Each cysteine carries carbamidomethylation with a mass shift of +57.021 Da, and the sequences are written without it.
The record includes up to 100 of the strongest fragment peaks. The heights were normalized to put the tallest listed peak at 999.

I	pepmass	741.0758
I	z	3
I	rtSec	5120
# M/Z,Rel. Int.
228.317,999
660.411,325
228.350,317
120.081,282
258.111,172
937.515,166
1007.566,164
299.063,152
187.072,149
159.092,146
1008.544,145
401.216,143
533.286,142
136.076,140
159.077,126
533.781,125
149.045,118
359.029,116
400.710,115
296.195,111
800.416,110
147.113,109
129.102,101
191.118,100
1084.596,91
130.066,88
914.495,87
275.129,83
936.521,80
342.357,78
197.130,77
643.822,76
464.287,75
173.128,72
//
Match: HHLNQLGLTSIAFEPVVAFK
Chance of being right: 0.90
Error: +0.0 ppm; Share of listed intensity explained: 29%; Backbone bonds with an ion: 7 of 19; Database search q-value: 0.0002; Source protein: Outer membrane protein NMB0088 (NCTC10529_00074, A0AAX2J1U1); Protein's organism: Kingella kingae; Measured neutral mass: 2220.206 Da; Stretches of unproven order: L3-G7, L8-I11, F13-E14, P15-V16, V17-F19
Assigned peaks: {"147.113": "y1", "464.287": "y4", "660.411": "y6", "936.521": "y8", "1007.566": "y9", "275.129": "b2", "800.416": "b7", "400.710": "b7^2", "129.102": "y1-H2O", "296.195": "internal PVV", "120.081": "imm. F"}

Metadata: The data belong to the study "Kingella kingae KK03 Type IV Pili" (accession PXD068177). The sample was prepared from Kingella kingae PYKK081. Proteomic identification of proteins in purified type IV pili from wild-type Kingella kingae strain KK03, used to find the minor pilins that make up the pilus. A single pilus preparation was analysed; the rest of the study used genetics, adherence, motility and transformation assays. Sample details: strain: KK03; genotype: wild type; material: purified type IV pili; medium: chocolate agar. The digestion used trypsin. The experiment used Orbitrap Exploris 480 as its mass spectrometer.